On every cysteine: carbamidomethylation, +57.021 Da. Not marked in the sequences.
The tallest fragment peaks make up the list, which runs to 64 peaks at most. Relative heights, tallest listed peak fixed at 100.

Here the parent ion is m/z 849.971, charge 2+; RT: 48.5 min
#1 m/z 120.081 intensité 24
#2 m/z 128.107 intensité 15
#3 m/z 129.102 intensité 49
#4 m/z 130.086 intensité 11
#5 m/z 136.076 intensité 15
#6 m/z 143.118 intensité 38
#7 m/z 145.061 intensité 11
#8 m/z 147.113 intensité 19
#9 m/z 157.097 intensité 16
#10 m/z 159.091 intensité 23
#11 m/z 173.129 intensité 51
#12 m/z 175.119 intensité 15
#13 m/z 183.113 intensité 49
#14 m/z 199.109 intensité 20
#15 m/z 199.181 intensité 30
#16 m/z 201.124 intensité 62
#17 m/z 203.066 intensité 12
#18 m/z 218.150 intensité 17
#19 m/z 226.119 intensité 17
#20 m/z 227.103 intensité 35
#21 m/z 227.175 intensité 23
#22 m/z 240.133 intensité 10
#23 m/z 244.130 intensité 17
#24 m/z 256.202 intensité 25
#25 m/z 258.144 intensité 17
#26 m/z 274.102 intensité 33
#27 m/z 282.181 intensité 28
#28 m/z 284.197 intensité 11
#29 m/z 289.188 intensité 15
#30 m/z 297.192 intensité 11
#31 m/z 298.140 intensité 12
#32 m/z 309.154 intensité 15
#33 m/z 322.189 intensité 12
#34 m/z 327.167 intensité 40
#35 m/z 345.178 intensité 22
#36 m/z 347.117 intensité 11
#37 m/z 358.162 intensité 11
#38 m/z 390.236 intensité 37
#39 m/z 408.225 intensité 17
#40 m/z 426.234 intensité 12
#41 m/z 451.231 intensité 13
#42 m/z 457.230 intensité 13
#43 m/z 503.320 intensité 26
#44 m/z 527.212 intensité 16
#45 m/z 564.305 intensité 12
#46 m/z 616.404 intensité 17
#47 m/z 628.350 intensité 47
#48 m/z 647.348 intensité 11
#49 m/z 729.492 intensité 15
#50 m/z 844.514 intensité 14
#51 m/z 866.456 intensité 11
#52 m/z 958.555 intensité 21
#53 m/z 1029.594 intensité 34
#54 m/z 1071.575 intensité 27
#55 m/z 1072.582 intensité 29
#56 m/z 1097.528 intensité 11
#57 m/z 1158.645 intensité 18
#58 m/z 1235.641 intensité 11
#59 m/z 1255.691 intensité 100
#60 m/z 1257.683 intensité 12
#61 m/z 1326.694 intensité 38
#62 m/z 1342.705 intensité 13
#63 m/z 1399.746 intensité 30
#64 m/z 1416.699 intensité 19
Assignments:
y12	1255.691
b2	201.124
a2	173.129
b2-H2O	183.113
y1-H2O	129.102
y12++	628.350
y4	390.236
int. PE	227.103
y10	1029.594
y14	1399.746
int. LL-CO	199.181
b3-H2O	282.181
y5	503.320
int. LL	227.175
int. TVGS	345.178
y9	958.555
int. PE-CO	199.109
y1	147.113
y11	1158.645
y2	218.150
int. VGS	244.130
y6	616.404
int. VGS-H2O	226.119
int. TVG	258.144
int. VG	157.097
int. PEAND	527.212
y3	289.188
y7	729.492
y8	844.514
b5-H2O	426.234
int. PEA	298.140
y1-NH3	130.086
int. GS	145.061
int. TVG-H2O	240.133
Peptide call: VTVGSPEANDLLITAAK
Confidence: 99%
Monoisotopic mass: 1697.9200 Da; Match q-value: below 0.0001

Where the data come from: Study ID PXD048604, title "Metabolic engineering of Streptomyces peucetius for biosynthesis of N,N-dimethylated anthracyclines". Organism(s): Streptomyces peucetius subsp. caesius. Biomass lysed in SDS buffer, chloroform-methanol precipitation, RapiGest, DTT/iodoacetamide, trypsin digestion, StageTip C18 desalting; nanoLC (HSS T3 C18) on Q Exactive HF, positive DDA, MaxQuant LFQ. Proteolysis was carried out with trypsin. Run on Q Exactive HF, fragmented with HCD.